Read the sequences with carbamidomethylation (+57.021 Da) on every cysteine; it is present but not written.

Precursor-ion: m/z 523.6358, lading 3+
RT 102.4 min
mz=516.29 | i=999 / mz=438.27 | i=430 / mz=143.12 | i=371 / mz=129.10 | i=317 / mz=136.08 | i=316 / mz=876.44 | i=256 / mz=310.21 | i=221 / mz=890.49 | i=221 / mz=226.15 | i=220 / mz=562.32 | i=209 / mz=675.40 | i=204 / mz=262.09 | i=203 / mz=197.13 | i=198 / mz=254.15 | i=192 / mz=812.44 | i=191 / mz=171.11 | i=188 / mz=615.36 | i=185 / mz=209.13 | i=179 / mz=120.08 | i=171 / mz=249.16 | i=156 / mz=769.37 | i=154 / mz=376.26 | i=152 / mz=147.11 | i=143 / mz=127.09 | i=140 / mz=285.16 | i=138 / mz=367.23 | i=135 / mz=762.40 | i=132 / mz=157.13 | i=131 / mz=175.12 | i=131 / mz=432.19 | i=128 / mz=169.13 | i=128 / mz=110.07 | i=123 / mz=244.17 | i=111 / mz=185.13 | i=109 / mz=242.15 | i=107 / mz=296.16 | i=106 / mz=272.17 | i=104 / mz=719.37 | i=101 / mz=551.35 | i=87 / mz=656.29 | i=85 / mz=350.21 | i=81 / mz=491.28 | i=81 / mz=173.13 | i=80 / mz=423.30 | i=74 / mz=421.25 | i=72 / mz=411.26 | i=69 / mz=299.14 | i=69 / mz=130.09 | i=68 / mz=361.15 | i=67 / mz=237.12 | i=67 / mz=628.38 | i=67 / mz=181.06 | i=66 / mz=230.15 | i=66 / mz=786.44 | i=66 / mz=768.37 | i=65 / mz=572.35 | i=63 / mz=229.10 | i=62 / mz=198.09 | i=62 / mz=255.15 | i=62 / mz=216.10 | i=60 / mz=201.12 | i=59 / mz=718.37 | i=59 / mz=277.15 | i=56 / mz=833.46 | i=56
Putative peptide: [Delta:H(2)C(2)]-QVLALQSQLADTKK
How sure: highly likely
Explained intensity: 30%; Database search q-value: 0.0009; Species: Mus musculus; Precursor neutral mass: 1567.886 Da; Stretches of unproven order: Q1-V2, S7-Q8, T12-K13
Fragment annotation: 147.11: y1; 376.26: y3; 491.28: y4; 562.32: y5; 675.40: y6; 890.49: y8; 254.15: b2; 367.23: b3; 438.27: b4; 551.35: b5; 129.10: y1-H2O; 130.09: y1-NH3; 786.44: y7-NH3; 237.12: b2-NH3; 350.21: b3-NH3; 421.25: b4-NH3; 127.09: a1; 226.15: a2

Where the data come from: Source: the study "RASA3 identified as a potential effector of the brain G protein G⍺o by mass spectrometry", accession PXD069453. Sample source (organism): Mus musculus. Digestion enzyme: trypsin. Mass spectrometer: Q Exactive Plus.